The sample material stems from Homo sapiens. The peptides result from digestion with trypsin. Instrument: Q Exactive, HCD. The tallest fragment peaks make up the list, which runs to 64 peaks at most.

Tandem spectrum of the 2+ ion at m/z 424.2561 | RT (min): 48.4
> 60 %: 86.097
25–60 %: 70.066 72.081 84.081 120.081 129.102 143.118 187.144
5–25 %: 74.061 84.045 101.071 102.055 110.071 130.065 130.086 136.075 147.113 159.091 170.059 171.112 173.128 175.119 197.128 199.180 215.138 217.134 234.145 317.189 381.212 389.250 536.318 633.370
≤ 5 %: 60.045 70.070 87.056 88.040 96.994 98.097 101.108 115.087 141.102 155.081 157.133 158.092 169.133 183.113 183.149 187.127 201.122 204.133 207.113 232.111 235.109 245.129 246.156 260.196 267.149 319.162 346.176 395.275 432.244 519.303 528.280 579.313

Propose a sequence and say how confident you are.
TLPFTLR
Assignment confidence: almost certain

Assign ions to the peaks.
70.066,immonium P
74.061,a1
86.097,immonium L/I
120.081,immonium F
158.092,y1-NH3
175.119,y1
187.144,a2
197.128,b2-H2O
215.138,b2
217.134,internal PF-CO
245.129,internal PF
317.189,y5²⁺
346.176,internal PFT
389.250,y3
536.318,y4
633.370,y5

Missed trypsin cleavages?
None present.

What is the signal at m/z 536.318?
m/z 536.318 is labelled y4, which refers to the last 4 residues (FTLR), charge 1+.

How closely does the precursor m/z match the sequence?
Calculated m/z: 424.2554; error: +1.5 ppm.